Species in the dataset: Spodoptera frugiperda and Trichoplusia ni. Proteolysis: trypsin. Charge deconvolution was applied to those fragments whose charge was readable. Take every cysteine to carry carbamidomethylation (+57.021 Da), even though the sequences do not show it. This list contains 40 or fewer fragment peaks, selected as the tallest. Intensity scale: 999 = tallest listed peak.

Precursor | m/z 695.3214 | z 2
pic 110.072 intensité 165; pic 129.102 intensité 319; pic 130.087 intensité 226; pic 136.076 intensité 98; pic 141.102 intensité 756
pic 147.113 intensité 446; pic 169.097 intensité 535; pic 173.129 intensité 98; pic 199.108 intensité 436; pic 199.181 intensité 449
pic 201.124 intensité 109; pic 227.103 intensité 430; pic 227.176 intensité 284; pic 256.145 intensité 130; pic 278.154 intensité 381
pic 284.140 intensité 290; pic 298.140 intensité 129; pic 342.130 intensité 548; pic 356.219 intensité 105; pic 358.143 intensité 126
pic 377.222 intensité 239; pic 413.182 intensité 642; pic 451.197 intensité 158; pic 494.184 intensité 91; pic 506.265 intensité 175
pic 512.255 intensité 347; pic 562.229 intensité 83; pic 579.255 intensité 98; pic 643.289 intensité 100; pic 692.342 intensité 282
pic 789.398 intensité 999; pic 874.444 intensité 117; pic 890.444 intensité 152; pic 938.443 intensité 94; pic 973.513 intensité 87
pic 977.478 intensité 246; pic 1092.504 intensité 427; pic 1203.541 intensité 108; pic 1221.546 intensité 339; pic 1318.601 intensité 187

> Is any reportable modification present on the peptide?
The answer is no.

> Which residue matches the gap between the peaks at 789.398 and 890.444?
That is a gap of 101.046, so it matches threonine (T) (residue mass 101.048).

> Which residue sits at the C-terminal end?
That is lysine (K).

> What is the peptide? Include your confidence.
APEDSTPWEVMK
Confidence: 99%
Alternative assignments: none

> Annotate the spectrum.
147.113 → y1
278.154 → y2
377.222 → y3
506.265 → y4
692.342 → y5
789.398 → y6
890.444 → y7
977.478 → y8
1092.504 → y9
1221.546 → y10
1318.601 → y11
169.097 → b2
298.140 → b3
129.102 → y1-H2O
130.087 → y1-NH3
1203.541 → y10-H2O
141.102 → a2
199.108 → internal TP
227.103 → internal PE
256.145 → internal PW-CO
284.140 → internal PW
342.130 → internal PED
413.182 → internal PWE
643.289 → internal PWEVM